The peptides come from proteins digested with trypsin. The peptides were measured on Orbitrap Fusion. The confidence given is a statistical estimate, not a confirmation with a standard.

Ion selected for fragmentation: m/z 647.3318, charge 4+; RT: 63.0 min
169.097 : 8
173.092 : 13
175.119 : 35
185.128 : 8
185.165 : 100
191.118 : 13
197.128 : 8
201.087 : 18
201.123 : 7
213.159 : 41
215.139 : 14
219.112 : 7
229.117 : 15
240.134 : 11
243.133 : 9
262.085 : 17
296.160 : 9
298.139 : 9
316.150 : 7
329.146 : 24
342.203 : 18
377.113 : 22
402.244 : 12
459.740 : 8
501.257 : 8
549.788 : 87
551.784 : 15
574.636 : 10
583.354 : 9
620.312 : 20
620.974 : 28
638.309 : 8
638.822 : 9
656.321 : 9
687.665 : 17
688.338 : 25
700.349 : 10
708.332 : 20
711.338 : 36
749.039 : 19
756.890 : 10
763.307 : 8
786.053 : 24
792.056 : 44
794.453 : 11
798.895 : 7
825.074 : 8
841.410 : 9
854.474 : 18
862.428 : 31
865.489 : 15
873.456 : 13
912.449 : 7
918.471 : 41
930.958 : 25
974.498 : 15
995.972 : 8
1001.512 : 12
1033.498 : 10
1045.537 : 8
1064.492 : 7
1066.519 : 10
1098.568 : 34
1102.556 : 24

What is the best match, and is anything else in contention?
LVEIAAEHGADAVAHGATGKGNDQVR
Match probability: 99%

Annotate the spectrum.
175.119 y1 +R, 402.244 y3 +QV, 688.338 y6 +GND, 873.456 y8 +GK, 974.498 y9 +T, 1045.537 y10 +A, 1102.556 y11 +G, 551.784 y11++, 620.312 y12++ +H, 862.428 y18++, 930.958 y19++ +H, 620.974 y19+++, 687.665 y21+++ +AE, 1066.519 y22++ +A, 711.338 y22+++, 749.039 y23+++ +I, 792.056 y24+++ +E, 825.074 y25+++ +V, 213.159 b2 +LV, 342.203 b3 +E, 638.822 b13++, 185.165 a2, 173.092 internal-AT, 185.128 internal-IA, 201.087 internal-AE, 201.123 internal-VE-CO, 215.139 internal-EI-CO, 229.117 internal-VE, 243.133 internal-EI